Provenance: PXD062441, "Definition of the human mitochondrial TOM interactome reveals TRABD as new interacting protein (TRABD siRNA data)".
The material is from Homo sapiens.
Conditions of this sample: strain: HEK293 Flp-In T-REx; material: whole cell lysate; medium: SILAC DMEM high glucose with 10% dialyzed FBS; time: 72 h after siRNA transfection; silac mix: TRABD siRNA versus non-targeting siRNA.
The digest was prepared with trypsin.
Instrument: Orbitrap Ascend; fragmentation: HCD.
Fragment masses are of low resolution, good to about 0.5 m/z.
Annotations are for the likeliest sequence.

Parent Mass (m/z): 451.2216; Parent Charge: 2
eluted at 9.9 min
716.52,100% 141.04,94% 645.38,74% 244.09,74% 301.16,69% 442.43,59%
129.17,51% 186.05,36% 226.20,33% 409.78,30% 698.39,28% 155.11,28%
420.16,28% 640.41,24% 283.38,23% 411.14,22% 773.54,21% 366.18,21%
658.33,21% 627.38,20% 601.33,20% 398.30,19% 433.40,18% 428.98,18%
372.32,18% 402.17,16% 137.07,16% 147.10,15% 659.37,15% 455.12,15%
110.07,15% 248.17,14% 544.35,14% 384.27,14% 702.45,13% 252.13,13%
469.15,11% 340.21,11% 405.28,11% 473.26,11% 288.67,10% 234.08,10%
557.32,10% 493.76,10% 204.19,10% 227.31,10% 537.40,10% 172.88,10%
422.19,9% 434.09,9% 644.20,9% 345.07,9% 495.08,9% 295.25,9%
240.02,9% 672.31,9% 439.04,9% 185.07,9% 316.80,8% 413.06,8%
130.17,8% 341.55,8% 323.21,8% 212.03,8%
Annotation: 147.10 (y1 +K), 244.09 (y2 +P), 473.26 (y4 +DN), 601.33 (y5 +Q), 672.31 (y6 +A), 773.54 (y7 +T), 129.17 (b1 +(cam)-A), 301.16 (b3 +TA), 544.35 (b5 +QD), 658.33 (b6 +N), 226.20 (y2-H2O), 340.21 (y3-H2O), 212.03 (b2-H2O), 411.14 (b4-H2O), 442.43 (precursor-H2O^2)
Ranking:
#1 (cam)-ATAQDNPK (prob. 85%)
PTMs: carbamidomethylation on the N-terminus; Theoretical neutral mass: 900.4301 Da; From protein: Apoptosis-inducing factor 1, mitochondrial (AIFM1, O95831); Location: 511-518; Measured neutral mass: 900.429 Da; Order taken from the database: none